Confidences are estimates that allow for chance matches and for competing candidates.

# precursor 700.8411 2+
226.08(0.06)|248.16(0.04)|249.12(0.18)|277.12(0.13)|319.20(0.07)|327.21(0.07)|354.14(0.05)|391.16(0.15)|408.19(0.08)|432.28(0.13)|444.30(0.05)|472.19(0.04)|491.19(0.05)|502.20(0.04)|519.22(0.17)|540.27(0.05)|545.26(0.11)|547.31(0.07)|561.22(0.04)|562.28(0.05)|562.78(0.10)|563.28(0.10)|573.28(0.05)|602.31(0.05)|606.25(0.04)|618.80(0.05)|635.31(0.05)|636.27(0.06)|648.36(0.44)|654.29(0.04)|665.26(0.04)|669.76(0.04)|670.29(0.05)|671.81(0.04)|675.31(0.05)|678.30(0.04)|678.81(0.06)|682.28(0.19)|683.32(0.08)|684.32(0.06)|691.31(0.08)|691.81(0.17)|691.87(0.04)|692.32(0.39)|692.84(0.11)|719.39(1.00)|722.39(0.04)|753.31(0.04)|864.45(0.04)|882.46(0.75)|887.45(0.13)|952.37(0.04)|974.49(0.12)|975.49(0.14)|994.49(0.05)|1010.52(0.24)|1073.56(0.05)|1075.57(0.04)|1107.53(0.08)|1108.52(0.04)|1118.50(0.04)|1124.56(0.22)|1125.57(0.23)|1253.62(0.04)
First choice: FENQYATDLATK, 0.99
Calculated mass: 1399.6620 Da
Error: +4.1 ppm
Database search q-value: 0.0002
Order not shown by the fragments: T11-K12
Interpreted peaks: 248.16 -> y2, 319.20 -> y3, 432.28 -> y4, 547.31 -> y5, 648.36 -> y6, 719.39 -> y7, 882.46 -> y8, 1010.52 -> y9, 1124.56 -> y10, 562.78 -> y10++, 1253.62 -> y11, 277.12 -> b2, 391.16 -> b3, 519.22 -> b4, 682.28 -> b5, 753.31 -> b6, 864.45 -> y8-H2O, 1107.53 -> y10-NH3, 618.80 -> y11-NH3++, 502.20 -> b4-NH3, 665.26 -> b5-NH3, 952.37 -> b8-NH3, 249.12 -> a2, 654.29 -> a5, 692.32 -> precursor-NH3++, 563.28 -> y10++ 13C, 1125.57 -> y10 13C

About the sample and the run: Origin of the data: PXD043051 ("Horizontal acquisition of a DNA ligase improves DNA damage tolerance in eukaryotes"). Sampled organism(s): Adineta vaga. Experimental condition: material: whole animal soluble protein extract. Proteins were subjected to digestion with trypsin. Acquisition was done on timsTOF Pro.